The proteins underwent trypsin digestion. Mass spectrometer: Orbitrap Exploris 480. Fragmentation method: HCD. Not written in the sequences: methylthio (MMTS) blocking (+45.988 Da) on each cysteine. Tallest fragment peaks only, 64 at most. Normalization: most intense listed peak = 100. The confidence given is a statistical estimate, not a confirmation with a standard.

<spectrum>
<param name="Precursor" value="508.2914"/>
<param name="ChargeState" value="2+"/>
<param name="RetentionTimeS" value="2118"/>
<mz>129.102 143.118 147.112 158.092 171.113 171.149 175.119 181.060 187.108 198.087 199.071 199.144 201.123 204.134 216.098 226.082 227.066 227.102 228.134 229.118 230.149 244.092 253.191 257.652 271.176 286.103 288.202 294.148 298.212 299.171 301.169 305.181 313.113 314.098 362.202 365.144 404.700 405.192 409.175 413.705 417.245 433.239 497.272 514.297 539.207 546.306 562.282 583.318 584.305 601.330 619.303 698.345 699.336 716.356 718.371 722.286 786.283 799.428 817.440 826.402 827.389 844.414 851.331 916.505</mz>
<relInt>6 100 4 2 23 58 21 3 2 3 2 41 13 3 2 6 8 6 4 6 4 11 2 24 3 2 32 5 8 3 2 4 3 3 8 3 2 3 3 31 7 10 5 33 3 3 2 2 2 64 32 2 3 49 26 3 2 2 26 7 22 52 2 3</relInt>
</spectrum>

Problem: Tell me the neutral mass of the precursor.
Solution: 1014.568 Da = 2 × (m/z − 1.00728).

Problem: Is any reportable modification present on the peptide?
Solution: No, none.

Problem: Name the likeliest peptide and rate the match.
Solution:
- VVVVGEAGTGK (near certain, 99%)

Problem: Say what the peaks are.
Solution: 129.102 y1-H2O, 147.112 y1, 171.149 a2, 187.108 y2-NH3, 198.087 int. GTG-H2O, 199.144 b2, 204.134 y2, 216.098 int. GTG, 298.212 b3, 305.181 y3, 362.202 y4, 433.239 y5, 562.282 y6, 619.303 y7, 718.371 y8, 799.428 y9-H2O, 817.440 y9, 916.505 y10
Another precursor seems to contribute: AVQDSPELR (2+), giving 171.113 b2, 175.119 y1, 288.202 y2, 299.171 b3, 417.245 y3, 514.297 y4, 601.330 y5, 716.356 y6, 844.414 y7